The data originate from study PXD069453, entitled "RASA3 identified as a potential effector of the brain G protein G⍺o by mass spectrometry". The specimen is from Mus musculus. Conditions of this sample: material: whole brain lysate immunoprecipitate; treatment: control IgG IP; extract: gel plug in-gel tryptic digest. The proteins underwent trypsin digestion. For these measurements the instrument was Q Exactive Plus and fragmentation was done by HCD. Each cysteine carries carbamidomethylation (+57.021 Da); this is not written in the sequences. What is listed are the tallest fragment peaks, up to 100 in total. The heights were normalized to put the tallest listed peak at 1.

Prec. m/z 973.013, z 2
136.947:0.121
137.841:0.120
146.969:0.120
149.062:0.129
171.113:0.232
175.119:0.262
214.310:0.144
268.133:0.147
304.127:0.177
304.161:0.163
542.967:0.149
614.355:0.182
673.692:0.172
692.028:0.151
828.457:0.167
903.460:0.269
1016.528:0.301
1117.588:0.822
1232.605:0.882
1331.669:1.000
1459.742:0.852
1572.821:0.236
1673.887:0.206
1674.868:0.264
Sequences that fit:
1. [+42.0106]-KTTLQVDTLNTELAAER | fairly high
Mods: acetylation on the N-terminus
Theoretical neutral mass: 1944.0164 Da
Explained intensity: 77%
Backbone bonds with an ion: 11 of 16
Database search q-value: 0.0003
Protein match: Myosin-10 (Myh10, Q61879)
Protein's organism: Mus musculus
Neutral mass: 1944.011 Da
Stretches of unproven order: N10-A15
Explained peaks:
  1331.669 y12
  1232.605 y11
  1459.742 y13
  1117.588 y10
  1016.528 y9
  903.460 y8
  175.119 y1
  1572.821 y14
  171.113 b1
  1673.887 y15
  614.355 b5
  828.457 b7
  304.161 y2